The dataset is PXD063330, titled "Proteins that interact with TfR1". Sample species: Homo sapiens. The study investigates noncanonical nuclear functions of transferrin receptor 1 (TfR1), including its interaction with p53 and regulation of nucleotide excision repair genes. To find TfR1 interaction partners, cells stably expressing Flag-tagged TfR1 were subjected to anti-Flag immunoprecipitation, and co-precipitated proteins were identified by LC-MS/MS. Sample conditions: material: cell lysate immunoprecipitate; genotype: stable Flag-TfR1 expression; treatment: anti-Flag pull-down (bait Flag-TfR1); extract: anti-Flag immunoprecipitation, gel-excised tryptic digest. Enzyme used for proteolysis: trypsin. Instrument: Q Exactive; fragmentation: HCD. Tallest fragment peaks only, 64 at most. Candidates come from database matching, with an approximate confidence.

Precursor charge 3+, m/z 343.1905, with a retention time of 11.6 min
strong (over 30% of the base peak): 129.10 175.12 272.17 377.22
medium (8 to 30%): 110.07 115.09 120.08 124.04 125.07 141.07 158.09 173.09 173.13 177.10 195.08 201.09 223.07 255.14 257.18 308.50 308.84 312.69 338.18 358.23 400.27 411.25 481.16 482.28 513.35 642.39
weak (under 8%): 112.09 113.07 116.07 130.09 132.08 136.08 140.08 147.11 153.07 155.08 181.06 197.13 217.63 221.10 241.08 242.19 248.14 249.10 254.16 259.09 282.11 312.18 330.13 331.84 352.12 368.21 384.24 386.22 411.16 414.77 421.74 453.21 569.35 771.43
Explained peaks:
175.12 y1+ +R
272.17 y2+ +P
400.27 y3+ +K
513.35 y4+ +L
257.18 y4++
642.39 y5+ +E
771.43 y6+ +E
386.22 y6++
421.74 y7++ +A
254.16 y2-H2O+
255.14 y2-NH3+
312.69 y5-H2O++
377.22 y6-H2O++
158.09 a2+
173.09 internal AE-CO
201.09 internal AE
241.08 internal EE-H2O
242.19 internal LK
259.09 internal EE
330.13 internal AEE
112.09 imm. R-NH3
Peptide matches:
- NAAEELKPR	0.99
Chemical formula: C43H74N14O15
Error: +3.8 ppm
Bonds covered: 7 of 8
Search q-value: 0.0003
Protein: mRNA export factor RAE1 (RAE1, P78406)
Residues: 357-365
Protein's organism: Homo sapiens
Neutral mass: 1026.550 Da
Stretches of unproven order: N1-A2